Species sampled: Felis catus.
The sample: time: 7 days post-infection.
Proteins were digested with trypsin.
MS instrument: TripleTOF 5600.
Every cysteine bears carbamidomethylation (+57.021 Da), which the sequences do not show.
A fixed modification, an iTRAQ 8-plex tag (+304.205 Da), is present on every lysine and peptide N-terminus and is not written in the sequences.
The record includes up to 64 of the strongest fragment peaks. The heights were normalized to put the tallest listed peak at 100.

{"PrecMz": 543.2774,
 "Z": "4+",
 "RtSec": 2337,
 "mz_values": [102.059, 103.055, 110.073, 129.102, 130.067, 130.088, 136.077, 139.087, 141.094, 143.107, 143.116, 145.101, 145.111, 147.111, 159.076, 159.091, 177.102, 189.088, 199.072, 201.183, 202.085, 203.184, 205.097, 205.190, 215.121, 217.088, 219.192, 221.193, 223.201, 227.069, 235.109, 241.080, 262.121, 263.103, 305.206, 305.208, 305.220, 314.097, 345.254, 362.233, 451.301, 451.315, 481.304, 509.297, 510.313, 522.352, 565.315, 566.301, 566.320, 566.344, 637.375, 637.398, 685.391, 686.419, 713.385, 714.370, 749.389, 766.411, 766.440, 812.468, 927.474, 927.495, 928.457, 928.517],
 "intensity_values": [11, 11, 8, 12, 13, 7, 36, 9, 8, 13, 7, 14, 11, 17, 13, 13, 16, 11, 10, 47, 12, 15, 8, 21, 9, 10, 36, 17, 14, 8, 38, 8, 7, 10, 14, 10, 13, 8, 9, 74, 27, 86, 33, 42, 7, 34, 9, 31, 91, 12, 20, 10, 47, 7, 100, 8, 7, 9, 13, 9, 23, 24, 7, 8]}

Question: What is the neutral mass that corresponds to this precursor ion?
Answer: Neutral mass: 2169.080 Da; formula: (m/z − 1.00728) × 4.

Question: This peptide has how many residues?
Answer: Residue count: 14.

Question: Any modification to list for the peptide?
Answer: No, none.

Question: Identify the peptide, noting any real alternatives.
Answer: GFGFVDFNSEEDAK
Match probability: 99%

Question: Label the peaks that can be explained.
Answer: FG-28 internal 177.10; FG internal 205.10; DF internal 263.10; b(1) 362.23; y(1) 451.32; a(2) 481.30; b(2) 509.30; y(2) 522.35; b(3) 566.32; y(3) 637.38; a(4) 685.39; b(4) 713.39; y(4)-17 749.39; y(4) 766.41; b(5) 812.47; b(6) 927.50

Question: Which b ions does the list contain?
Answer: b1, b2, b3, b4, b5 and b6.